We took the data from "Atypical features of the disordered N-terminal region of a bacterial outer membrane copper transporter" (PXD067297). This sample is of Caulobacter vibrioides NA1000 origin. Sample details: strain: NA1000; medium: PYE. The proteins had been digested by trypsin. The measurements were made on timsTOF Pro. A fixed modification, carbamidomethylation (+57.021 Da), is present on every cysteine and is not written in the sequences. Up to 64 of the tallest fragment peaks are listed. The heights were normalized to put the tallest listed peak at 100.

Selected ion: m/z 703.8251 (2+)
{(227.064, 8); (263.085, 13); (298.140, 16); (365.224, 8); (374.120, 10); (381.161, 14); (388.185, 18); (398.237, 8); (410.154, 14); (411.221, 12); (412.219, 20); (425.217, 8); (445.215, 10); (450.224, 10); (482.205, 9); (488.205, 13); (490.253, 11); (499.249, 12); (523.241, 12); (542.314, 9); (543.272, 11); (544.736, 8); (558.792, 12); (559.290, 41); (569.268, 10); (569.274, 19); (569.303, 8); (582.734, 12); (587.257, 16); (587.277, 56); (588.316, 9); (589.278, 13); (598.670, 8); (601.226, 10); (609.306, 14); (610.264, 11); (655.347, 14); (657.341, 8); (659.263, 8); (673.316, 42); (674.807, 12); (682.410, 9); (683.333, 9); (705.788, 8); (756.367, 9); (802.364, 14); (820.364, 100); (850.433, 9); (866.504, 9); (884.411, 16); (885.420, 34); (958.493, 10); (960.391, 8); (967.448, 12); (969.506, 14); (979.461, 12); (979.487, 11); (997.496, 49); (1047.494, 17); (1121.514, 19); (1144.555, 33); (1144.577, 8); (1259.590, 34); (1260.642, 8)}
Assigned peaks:
| m/z | ion |
|---|---|
| 263.09 | y2 |
| 298.14 | PAE internal |
| 410.15 | y3 |
| 411.22 | PAEL internal |
| 523.24 | y4 |
| 559.29 | a6 |
| 569.27 | b6-H2O |
| 587.28 | b6 |
| 655.35 | PFPAEL internal |
| 673.32 | PAELFD internal |
| 802.36 | y7-H2O |
| 820.36 | y7 |
| 884.41 | b9 |
| 967.45 | y8 |
| 969.51 | a10 |
| 979.49 | b10-H2O |
| 997.50 | b10 |
| 1121.51 | y10 |
| 1144.58 | b11 |
| 1259.59 | b12 |
Peptide call: VGEGPFPAELFDE
Certainty: 0.99
Mods: none | Molecular formula: C65H91N13O22 | Matched intensity: 50% | Bond coverage: 7 of 12 | Protein: Adenylosuccinate synthetase (purA, B8H3C9) | Protein's organism: Caulobacter vibrioides | Cleavage: one end was not made by the enzyme | Residues the ladder does not order: V1-E3, G4-P5, P7-E9